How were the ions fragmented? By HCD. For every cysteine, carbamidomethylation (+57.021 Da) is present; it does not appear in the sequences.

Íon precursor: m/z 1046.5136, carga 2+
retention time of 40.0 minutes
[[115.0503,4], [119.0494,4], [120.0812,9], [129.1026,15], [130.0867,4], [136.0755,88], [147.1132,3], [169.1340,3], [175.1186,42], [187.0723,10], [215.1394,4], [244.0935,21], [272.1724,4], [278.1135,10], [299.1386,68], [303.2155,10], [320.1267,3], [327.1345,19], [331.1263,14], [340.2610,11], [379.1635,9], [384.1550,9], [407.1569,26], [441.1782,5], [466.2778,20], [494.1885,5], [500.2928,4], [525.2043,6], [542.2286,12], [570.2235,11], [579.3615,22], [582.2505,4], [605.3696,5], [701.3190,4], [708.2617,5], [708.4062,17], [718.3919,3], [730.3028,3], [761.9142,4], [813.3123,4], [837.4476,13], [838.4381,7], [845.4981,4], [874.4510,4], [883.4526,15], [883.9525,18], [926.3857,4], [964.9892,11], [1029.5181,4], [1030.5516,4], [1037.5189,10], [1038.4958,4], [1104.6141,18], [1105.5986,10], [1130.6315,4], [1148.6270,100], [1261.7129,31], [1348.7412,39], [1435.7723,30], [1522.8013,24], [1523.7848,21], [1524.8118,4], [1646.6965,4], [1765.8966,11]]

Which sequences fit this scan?
YYGGESSSITPLEELYKR (confident, 99%)

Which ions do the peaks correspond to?
175.1186 [y1] | 303.2155 [y2] | 466.2778 [y3] | 579.3615 [y4] | 708.4062 [y5] | 837.4476 [y6] | 1148.6270 [y9] | 1261.7129 [y10] | 1348.7412 [y11] | 1435.7723 [y12] | 718.3919 [y12^2] | 1522.8013 [y13] | 761.9142 [y13^2] | 1765.8966 [y16] | 883.4526 [y16^2] | 964.9892 [y17^2] | 327.1345 [b2] | 384.1550 [b3] | 441.1782 [b4] | 570.2235 [b5] | 1030.5516 [y8-NH3] | 1130.6315 [y9-H2O] | 874.4510 [y16-H2O^2] | 813.3123 [b8-H2O] | 926.3857 [b9-H2O] | 299.1386 [a2] | 542.2286 [a5] | 1037.5189 [precursor-H2O^2] | 115.0503 [int. GG] | 187.0723 [int. GE] | 215.1394 [int. IT] | 244.0935 [int. GGE] | 278.1135 [int. YGG] | 331.1263 [int. GGES] | 407.1569 [int. YGGE] | 136.0755 [imm. Y] | 883.9525 [y16^2+i]

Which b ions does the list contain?
b2, b3, b4 and b5.

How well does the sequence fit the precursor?
The error is -1.6 ppm relative to the theoretical m/z of 1046.5153.

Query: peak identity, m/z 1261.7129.
For m/z 1261.7129, the assignment is y10: the last 10 residues (ITPLEELYKR), charge 1+.